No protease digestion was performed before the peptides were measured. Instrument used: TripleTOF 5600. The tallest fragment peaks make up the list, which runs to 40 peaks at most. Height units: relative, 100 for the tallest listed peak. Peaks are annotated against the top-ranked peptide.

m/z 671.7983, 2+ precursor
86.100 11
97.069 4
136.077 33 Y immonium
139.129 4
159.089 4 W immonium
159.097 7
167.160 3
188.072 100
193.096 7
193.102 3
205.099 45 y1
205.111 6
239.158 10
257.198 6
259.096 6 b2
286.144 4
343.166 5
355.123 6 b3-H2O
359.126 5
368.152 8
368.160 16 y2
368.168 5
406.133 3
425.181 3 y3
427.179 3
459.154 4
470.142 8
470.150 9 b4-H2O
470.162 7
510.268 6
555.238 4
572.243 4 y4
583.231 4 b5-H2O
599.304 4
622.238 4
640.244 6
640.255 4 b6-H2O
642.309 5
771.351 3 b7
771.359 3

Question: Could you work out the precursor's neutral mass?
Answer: 1341.582 Da, obtained as 2 × (m/z − 1.00728).

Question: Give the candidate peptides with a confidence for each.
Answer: EENDLGLFGYW
Confidence: 90%
Could also be: -

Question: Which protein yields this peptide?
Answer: DNA repair protein complementing XP-C cells (XPC, Q01831), residues 726 to 736.

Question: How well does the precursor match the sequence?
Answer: Theory gives m/z 671.8011; the error is then -4.2 ppm.

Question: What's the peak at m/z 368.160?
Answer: For m/z 368.160, the assignment is y2: the last 2 residues (YW), charge 1+.

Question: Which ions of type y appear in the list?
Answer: y1, y2, y3 and y4.